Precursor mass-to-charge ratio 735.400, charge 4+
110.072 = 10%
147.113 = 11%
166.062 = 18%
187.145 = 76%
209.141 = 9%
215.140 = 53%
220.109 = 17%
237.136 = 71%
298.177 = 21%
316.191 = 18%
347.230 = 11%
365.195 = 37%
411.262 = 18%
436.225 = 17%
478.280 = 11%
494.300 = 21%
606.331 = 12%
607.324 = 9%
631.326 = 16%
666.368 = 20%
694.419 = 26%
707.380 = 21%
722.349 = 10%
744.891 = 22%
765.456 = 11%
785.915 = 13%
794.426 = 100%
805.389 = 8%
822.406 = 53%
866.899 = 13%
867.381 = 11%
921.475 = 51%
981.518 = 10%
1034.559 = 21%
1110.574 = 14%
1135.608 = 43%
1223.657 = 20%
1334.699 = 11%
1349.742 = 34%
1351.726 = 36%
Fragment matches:
147.11 y_1
298.18 int(TLT-18)
316.19 int(TLT)
436.23 y_4
606.33 y_6
666.37 y_13-18(2+)
707.38 y_7
822.41 y_8
921.48 y_9
1034.56 y_10
1135.61 y_11
1349.74 y_13
Candidates, best first:
1. [+43.0058]-ELKIDIIPNPQERTLTLVDTGIGMTK (fairly high)
Mods: carbamylation on the N-terminus; Matched intensity: 32%; Bond coverage: 9 of 25; Observed mass: 2937.571 Da; Residues the ladder does not order: E1-R13, T14-L15, G21-I22, G23-T25

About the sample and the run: Taxon: Homo sapiens. Digestion enzyme: trypsin. The fragments were produced by HCD.